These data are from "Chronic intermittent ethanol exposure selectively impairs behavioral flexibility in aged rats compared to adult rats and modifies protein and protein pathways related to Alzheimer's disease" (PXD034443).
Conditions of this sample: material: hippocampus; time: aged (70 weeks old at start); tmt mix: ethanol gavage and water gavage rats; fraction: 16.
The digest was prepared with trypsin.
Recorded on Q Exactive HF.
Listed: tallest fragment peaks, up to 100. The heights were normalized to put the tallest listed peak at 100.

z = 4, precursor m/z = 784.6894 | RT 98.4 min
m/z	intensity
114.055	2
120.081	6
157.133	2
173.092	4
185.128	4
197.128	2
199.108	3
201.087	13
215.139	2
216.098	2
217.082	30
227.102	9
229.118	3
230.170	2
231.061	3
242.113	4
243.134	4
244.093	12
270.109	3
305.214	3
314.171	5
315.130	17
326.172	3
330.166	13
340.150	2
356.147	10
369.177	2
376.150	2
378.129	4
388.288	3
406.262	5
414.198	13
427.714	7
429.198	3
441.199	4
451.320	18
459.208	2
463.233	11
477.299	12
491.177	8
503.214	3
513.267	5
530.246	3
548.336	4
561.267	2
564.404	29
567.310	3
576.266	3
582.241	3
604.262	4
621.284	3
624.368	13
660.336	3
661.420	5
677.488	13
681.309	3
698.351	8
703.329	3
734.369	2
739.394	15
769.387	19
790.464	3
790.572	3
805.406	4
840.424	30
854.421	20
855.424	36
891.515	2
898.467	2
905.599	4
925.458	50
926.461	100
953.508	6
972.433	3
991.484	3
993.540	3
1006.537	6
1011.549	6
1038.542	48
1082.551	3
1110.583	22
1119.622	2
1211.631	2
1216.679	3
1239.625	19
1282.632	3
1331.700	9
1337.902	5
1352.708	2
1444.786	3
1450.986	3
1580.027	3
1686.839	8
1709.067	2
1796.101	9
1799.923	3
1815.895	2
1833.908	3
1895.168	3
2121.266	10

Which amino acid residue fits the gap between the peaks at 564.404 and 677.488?
A difference of 113.084 is observed; it matches leucine or isoleucine (L/I), residue mass 113.084.

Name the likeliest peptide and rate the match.
NEAVVFPEEPEVSEELK(tmtpro)DLILK(tmtpro) (99%)

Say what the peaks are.
451.32 [y1] | 564.40 [y2] | 677.49 [y3] | 790.57 [y4] | 905.60 [y5] | 1337.90 [y6] | 1450.99 [y7] | 1580.03 [y8] | 1709.07 [y9] | 1796.10 [y10] | 1895.17 [y11] | 2121.27 [y13] | 244.09 [b2] | 315.13 [b3] | 414.20 [b4] | 513.27 [b5] | 660.34 [b6] | 216.10 [a2] | 120.08 [immonium F] | 305.21 [tag ion]